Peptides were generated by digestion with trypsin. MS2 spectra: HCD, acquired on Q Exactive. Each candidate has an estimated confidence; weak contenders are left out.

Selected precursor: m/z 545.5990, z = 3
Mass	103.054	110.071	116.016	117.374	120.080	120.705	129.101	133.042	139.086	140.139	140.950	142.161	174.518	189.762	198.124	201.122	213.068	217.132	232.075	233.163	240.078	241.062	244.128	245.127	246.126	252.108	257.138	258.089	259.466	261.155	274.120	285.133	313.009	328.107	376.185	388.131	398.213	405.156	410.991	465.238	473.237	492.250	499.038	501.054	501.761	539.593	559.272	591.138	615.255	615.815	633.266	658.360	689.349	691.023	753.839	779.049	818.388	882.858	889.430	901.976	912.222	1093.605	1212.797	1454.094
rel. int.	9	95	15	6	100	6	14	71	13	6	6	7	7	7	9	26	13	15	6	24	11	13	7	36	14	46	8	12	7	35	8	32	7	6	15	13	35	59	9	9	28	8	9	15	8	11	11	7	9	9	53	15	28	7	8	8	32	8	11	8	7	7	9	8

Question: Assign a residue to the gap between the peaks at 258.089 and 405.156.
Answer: The step is 147.067; phenylalanine (F) has residue mass 147.068 and matches it.

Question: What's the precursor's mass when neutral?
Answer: Neutral mass = 3 × (m/z − 1.00728) = 1633.775 Da.

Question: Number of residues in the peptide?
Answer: Number of residues: 13.

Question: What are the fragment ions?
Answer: y2 +NK at 261.155, y3 +H at 398.213, y5 +LF at 658.360, y6 +C[Carbamidomethyl] at 818.388, y7 +A at 889.430, y8++ +I at 501.761, y9++ +D at 559.272, y10++ +L at 615.815, y11++ +F at 689.349, y12+++ +P at 492.250, b2 +C[Carbamidomethyl]P at 258.089, b3 +F at 405.156, b5 +LD at 633.266, y1-H2O at 129.101, y2-NH3 at 244.128, b2-H2O at 240.078, b5-H2O at 615.255, a1 at 133.042, p-H2O+++ at 539.593, int. PF-CO at 217.132, int. AC[Carbamidomethyl] at 232.075, int. PF at 245.127, int. C[Carbamidomethyl]L-CO at 246.126, int. HN at 252.108, int. FH-CO at 257.138, int. C[Carbamidomethyl]L at 274.120, int. FH at 285.133, int. FLD at 376.185, int. PFLD at 473.237, imm(H) at 110.071, imm(F) at 120.080

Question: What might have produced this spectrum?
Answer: C[Carbamidomethyl]PFLDIAC[Carbamidomethyl]LFHNK - 99%